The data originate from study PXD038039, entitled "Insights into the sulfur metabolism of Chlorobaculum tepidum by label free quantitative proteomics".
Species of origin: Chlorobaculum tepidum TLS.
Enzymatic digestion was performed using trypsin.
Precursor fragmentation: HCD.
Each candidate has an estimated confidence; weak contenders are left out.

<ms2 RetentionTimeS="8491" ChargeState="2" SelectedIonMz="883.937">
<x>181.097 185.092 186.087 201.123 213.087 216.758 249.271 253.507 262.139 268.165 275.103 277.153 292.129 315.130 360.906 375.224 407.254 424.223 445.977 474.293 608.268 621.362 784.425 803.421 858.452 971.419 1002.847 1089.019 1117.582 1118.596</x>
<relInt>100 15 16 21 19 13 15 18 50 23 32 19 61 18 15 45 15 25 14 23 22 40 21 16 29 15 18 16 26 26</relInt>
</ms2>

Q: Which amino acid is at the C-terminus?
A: Lysine (K)

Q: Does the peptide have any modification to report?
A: None.

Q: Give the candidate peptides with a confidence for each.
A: YQTEQGYLYFVIDK (almost certain)

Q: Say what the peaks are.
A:
262.139,y(2)
275.103,b(2)-NH3
292.129,b(2)
315.130,int. EQG
375.224,y(3)
424.223,int. LYF
474.293,y(4)
621.362,y(5)
784.425,y(6)
1117.582,y(9)

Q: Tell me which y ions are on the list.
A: y2, y3, y4, y5, y6 and y9.

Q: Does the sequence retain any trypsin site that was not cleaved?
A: No missed cleavages.